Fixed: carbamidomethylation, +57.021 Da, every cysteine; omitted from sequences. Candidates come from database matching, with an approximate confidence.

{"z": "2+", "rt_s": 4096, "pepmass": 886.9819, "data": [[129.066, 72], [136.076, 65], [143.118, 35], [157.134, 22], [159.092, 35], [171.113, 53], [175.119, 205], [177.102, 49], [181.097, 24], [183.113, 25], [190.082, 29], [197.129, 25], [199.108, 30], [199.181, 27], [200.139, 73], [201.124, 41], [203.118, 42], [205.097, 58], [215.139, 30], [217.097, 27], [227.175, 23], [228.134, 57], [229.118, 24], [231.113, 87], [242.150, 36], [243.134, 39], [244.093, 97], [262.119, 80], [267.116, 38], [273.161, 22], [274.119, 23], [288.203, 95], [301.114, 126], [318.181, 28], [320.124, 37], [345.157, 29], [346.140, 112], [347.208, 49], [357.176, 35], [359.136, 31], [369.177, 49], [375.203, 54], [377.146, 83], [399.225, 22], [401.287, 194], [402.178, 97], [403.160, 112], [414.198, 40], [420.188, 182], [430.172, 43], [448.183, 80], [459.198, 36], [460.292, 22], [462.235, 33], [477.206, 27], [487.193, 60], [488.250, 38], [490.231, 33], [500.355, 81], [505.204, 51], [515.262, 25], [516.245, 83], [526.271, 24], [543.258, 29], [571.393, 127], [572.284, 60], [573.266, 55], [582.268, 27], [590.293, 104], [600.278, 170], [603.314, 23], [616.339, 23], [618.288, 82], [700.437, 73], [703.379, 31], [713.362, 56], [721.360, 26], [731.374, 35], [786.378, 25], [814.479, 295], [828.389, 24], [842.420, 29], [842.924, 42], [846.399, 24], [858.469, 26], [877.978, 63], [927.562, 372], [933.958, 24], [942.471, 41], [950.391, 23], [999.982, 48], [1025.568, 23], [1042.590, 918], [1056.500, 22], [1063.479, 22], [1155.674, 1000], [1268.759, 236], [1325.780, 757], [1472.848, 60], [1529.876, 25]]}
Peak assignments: 175.12 y1+ | 288.20 y2+ | 401.29 y3+ | 500.36 y4+ | 571.39 y5+ | 700.44 y6+ | 814.48 y7+ | 927.56 y8+ | 1042.59 y9+ | 1155.67 y10+ | 1268.76 y11+ | 1325.78 y12+ | 1472.85 y13+ | 1529.88 y14+ | 858.47 y16++ | 129.07 b2+ | 244.09 b3+ | 301.11 b4+ | 448.18 b5+ | 505.20 b6+ | 618.29 b7+ | 731.37 b8+ | 846.40 b9+ | 1025.57 y9-NH3+ | 430.17 b5-H2O+ | 487.19 b6-H2O+ | 600.28 b7-H2O+ | 713.36 b8-H2O+ | 828.39 b9-H2O+ | 1056.50 b11-NH3+ | 420.19 a5+ | 477.21 a6+ | 590.29 a7+ | 703.38 a8+ | 877.98 prec-H2O++ | 143.12 int. GL-CO | 171.11 int. GL | 177.10 int. GF-CO | 199.18 int. LL-CO | 200.14 int. LN-CO | 201.12 int. LD-CO | 205.10 int. GF | 227.18 int. LL | 228.13 int. LN | 229.12 int. LD | 262.12 int. GFG | 318.18 int. FGL | 320.12 int. DGF | 357.18 int. LNE | 375.20 int. GFGL | 377.15 int. DGFG | 399.23 int. GLLD | 414.20 int. NEAV
Candidate: GADGFGLLDLNEAVLLR (99%)
Modified residues: none | Elemental formula: C79H129N21O25 | Cleavages seen: 16 of 16 | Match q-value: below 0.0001 | Protein match: Alanine racemase (alr, Q0K9V9) | Protein's organism: Cupriavidus necator | Neutral mass: 1771.949 Da | Order taken from the database: none

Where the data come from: The material is from Cupriavidus necator H16. Experimental condition: strain: H16 (DSM 428); genome: GCA_000009285.2; material: whole cells; setting: chemostat steady state; medium: minimal medium, ammonium limitation (fructose carbon source); dilution rate: 0.25 per hour. Digestion enzyme: trypsin. Mass spectrometer Q Exactive HF, fragmentation HCD.